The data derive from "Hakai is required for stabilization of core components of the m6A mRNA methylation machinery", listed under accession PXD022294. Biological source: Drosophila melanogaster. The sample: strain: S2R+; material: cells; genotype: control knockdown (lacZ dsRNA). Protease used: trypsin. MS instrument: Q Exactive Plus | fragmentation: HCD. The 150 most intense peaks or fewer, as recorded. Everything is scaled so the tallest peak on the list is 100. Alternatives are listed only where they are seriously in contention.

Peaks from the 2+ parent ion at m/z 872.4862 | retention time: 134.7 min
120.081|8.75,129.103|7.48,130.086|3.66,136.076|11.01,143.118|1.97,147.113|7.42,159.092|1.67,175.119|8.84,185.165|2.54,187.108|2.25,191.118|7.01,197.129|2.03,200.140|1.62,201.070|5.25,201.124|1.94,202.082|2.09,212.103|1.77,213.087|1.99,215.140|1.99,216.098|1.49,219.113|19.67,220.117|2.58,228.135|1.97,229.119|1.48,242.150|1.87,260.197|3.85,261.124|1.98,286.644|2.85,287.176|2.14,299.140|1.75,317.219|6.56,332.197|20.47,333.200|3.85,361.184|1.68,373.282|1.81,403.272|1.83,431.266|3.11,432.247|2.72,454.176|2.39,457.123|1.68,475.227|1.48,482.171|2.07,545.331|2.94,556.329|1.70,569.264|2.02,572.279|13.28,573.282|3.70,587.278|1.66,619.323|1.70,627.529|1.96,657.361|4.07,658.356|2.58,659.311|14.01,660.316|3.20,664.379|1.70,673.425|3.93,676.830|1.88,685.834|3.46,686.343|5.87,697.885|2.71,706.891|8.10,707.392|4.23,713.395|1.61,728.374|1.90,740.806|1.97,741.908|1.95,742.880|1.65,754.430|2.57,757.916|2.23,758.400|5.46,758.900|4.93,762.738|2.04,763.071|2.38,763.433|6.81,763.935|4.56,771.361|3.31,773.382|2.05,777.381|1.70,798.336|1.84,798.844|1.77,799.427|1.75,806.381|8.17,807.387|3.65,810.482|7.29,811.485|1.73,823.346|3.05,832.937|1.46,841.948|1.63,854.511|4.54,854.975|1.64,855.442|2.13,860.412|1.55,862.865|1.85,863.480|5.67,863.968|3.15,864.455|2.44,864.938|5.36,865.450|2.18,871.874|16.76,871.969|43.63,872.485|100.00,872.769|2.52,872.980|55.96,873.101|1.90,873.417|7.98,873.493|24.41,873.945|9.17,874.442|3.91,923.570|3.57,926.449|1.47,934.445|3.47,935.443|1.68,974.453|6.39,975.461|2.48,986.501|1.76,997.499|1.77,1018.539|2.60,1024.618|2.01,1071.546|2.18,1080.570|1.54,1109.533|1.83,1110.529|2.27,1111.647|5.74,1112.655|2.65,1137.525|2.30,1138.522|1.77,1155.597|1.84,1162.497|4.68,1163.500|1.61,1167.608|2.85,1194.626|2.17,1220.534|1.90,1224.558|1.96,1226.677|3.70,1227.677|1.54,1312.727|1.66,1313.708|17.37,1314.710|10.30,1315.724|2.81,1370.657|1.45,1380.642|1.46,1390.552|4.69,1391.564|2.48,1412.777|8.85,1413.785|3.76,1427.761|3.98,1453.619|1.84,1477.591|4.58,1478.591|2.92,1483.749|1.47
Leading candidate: AFIVSDSTIHKLDGIK
Estimated confidence: confident
Competing matches: none found
Molecular formula: C79H130N20O24; Monoisotopic mass: 1742.9567 Da; Mass error: +0.7 ppm; Intensity explained: 51%; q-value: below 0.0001; Protein match: Unconventional myosin ID (Myo31DF, Q23978); Order taken from the database: A1-F2
Matched peaks:
147.113,y(1)
260.197,y(2)
317.219,y(3)
432.247,y(4)
545.331,y(5)
673.425,y(6)
810.482,y(7)
923.570,y(8)
1024.618,y(9)
1111.647,y(10)
556.329,y(10)++
1226.677,y(11)
1313.708,y(12)
657.361,y(12)++
1412.777,y(13)
706.891,y(13)++
763.433,y(14)++
219.113,b(2)
332.197,b(3)
431.266,b(4)
1071.546,b(10)
1312.727,b(12)
1427.761,b(13)
799.427,b(15)++
129.103,y(1)-H2O
130.086,y(1)-NH3
697.885,y(13)-H2O++
754.430,y(14)-H2O++
191.118,a(2)
403.272,a(4)
863.480,parent-H2O++
863.968,parent-NH3++
872.485,parent++
187.108,internal VS
197.129,internal TI-H2O
201.124,internal LD-CO
215.140,internal TI
229.119,internal LD
120.081,Imm-F
220.117,b(2) isotope
333.200,b(3) isotope
707.392,y(13)++ isotope
763.935,y(14)++ isotope
811.485,y(7) isotope
872.980,parent++ isotope
1112.655,y(10) isotope
1227.677,y(11) isotope
1314.710,y(12) isotope
1315.724,y(12) 2nd isotope
1413.785,y(13) isotope
Likely also present: LRDDSVSSNYSC[Nethylmaleimide]C[Nethylmaleimide]QFSPNGER (3+), giving y(1) 175.119, y(3) 361.184, y(4) 475.227, y(5) 572.279, b(5) 587.278, y(6) 659.311, b(6) 686.343, b(7) 773.382, y(7) 806.381, b(8) 860.412, y(8) 934.445, b(9) 974.453, b(10) 1137.525, y(9) 1162.497, b(11) 1224.558, y(10) 1390.552, y(11) 1477.591